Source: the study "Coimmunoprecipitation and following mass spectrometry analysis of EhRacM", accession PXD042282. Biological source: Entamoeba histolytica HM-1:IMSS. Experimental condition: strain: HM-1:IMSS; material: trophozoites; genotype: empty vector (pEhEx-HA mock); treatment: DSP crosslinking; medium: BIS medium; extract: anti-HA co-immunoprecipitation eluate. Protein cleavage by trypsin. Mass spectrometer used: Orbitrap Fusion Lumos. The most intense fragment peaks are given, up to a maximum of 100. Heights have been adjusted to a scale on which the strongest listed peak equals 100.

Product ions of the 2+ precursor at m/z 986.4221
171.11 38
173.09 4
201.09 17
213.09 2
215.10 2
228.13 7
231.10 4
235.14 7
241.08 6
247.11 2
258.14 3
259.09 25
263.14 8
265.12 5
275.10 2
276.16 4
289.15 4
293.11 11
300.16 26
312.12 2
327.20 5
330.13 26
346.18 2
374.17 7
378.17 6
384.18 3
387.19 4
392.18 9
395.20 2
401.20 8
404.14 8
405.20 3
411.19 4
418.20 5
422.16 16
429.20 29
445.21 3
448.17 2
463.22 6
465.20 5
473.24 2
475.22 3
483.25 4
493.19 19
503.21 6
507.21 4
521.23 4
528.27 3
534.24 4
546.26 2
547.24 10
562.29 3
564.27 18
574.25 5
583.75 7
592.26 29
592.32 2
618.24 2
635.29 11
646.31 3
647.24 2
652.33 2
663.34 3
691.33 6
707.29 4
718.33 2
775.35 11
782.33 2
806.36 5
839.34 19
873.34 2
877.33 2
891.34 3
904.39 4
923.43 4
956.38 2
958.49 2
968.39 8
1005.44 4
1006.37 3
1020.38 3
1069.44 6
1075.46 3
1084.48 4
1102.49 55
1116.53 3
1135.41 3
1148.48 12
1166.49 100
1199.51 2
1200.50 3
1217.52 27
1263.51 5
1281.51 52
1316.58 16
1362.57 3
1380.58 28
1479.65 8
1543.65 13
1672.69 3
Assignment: VAEEYVDPTEGM[Oxidation]TEEEK
Confidence: high
Monoisotopic mass: 1970.8303 Da
Error: -0.3 ppm
Matched intensity: 86%
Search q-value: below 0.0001
Taxon: Entamoeba histolytica
Observed mass: 1970.830 Da
Residues the ladder does not order: V1-A2, E16-K17
Ions assigned:
  171.11 b2
  173.09 AE-28 internal
  201.09 AE internal
  213.09 DP internal
  215.10 VD internal
  231.10 TE internal
  235.14 YV-28 internal
  241.08 EE-18 internal
  258.14 y2-18
  259.09 EE internal
  263.14 YV internal
  265.12 EY-28 internal
  275.10 EY-18 internal
  276.16 y2
  293.11 EY internal
  300.16 b3
  312.12 AEE-18 internal
  330.13 AEE internal
  374.17 EYV-18 internal
  378.17 YVD internal
  387.19 y3-18
  392.18 EYV internal
  401.20 a4
  404.14 EEY-18 internal
  405.20 y3
  411.19 b4-18
  422.16 EEY internal
  429.20 b4
  475.22 YVDP internal
  493.19 AEEY internal
  507.21 EYVD internal
  521.23 EEYV internal
  534.24 y4
  564.27 a5
  574.25 b5-18
  583.75 y10(2+)
  592.26 b5
  635.29 y5
  663.34 a6
  691.33 b6
  718.33 y6-64
  775.35 y7-64
  782.33 y6
  806.36 b7
  839.34 y7
  904.39 y8-64
  968.39 y8
  1005.44 y9-64
  1069.44 y9
  1102.49 y10-64
  1148.48 y10-18
  1166.49 y10
  1217.52 y11-64
  1263.51 y11-18
  1281.51 y11
  1316.58 y12-64
  1362.57 y12-18
  1380.58 y12
  1479.65 y13-64
  1543.65 y13
  1672.69 y14